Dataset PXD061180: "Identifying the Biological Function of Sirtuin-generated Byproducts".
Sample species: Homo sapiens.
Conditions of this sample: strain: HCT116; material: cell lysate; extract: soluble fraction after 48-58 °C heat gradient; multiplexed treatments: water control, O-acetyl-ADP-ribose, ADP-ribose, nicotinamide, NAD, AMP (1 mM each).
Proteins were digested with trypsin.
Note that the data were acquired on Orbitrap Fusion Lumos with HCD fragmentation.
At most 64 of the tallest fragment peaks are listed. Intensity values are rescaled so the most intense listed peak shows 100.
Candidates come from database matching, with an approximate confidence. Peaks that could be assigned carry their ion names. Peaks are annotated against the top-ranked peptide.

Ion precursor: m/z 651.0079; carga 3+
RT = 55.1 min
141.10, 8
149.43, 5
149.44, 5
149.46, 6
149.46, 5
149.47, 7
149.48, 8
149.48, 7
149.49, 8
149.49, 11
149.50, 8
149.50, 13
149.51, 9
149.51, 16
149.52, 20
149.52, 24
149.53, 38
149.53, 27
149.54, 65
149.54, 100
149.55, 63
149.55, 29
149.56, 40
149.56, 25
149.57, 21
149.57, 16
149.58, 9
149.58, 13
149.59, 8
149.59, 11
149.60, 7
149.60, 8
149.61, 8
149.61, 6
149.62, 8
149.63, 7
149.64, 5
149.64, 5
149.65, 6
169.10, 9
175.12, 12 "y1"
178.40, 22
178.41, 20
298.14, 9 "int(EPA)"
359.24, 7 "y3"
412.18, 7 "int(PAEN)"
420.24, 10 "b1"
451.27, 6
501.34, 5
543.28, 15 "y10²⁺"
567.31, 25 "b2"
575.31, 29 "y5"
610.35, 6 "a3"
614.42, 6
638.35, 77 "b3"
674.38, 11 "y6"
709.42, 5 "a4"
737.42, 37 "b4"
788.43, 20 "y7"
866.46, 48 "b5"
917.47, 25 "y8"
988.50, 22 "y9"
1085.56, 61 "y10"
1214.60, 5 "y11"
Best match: [TMTpro]-DFAVEPAENVSEALR
Estimated confidence: 99%
Modified residues: a TMTpro tag on the N-terminus
Elemental formula: C79[13C]7H136N20[15N]2O29
Calculated monoisotopic mass: 1950.0019 Da
Mass error: -0.0 ppm
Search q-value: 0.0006
From protein: NHS-like protein 1 (NHSL1, Q5SYE7)
Taxon: Homo sapiens
Measured neutral mass: 1950.002 Da
Stretches of unproven order: S11-E12, A13-L14